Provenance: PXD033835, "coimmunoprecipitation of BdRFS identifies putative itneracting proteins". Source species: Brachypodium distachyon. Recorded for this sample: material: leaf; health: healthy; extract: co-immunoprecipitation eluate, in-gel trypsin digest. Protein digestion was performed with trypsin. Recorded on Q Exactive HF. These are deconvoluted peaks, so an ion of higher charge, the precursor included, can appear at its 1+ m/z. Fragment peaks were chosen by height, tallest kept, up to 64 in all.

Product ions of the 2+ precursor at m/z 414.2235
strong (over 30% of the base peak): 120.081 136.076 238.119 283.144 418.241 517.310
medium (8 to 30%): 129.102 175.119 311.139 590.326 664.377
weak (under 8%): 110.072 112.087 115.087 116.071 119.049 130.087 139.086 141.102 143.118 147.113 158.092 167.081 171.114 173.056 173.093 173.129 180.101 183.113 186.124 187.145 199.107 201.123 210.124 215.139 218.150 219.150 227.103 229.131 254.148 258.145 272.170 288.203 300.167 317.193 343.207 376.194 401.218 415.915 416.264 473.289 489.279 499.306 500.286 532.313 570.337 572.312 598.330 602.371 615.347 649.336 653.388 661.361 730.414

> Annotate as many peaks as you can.
imm R-NH3 at 112.087; imm F at 120.081; imm Y at 136.076; y1-NH3 at 158.092; internal-TA at 173.093; internal-VT-CO at 173.129; y1 at 175.119; internal-VT-H2O at 183.113; internal-VT at 201.123; y2-NH3 at 229.131; a2 at 283.144; y3-NH3 at 300.167; b2 at 311.139; y3 at 317.193; y4-NH3 at 401.218; y4 at 418.241; y5-NH3 at 500.286; y5 at 517.310; y6 at 664.377

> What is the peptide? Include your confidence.
1. YFVTAAR	0.99

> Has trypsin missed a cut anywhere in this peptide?
No.

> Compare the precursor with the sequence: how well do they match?
The theoretical value, m/z 414.2241, yields a relative error of -1.6 ppm.